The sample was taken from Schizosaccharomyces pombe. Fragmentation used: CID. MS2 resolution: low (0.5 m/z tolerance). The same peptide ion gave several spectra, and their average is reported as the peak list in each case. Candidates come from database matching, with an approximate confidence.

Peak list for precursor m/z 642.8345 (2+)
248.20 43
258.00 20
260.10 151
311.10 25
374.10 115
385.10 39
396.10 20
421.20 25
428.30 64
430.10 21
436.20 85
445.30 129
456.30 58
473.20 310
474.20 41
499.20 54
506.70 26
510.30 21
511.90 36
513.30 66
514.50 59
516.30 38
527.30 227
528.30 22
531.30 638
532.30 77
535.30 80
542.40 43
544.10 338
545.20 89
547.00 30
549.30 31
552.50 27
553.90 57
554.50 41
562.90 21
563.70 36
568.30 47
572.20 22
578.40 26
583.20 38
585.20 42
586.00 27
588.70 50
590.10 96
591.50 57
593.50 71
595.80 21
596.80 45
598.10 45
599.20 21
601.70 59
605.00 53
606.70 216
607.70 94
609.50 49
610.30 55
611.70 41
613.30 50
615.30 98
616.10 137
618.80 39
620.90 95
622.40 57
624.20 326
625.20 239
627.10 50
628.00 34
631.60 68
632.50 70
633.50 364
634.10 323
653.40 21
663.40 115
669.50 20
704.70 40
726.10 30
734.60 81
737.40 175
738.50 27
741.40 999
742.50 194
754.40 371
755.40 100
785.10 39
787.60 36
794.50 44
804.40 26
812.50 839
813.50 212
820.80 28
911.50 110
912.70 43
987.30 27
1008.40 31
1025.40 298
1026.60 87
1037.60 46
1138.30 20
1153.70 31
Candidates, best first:
- VC[Carbamidomethyl]NVAPIPGETK, 99%
Modifications: carbamidomethylation on C2
Intensity explained: 59%
Order taken from the database: V1-C2, P6-I7, P8-E10, T11-K12
Fragment matches: y2 = 248.20, b2 = 260.10, b3 = 374.10, a4 = 445.30, b4 = 473.20, b4 isotope = 474.20, a5 = 516.30, b5-NH3 = 527.30, b5-NH3 isotope = 528.30, y5 = 531.30, y5 isotope = 532.30, b5 = 544.10, b5 isotope = 545.20, a6 = 613.30, p-H2O++ = 633.50, b7-NH3 = 737.40, b7-NH3 isotope = 738.50, y7 = 741.40, y7 isotope = 742.50, b7 = 754.40, b7 isotope = 755.40, y8-H2O = 794.50, y8 = 812.50, y8 isotope = 813.50, y9 = 911.50, y10 = 1025.40, y10 isotope = 1026.60, b10 = 1037.60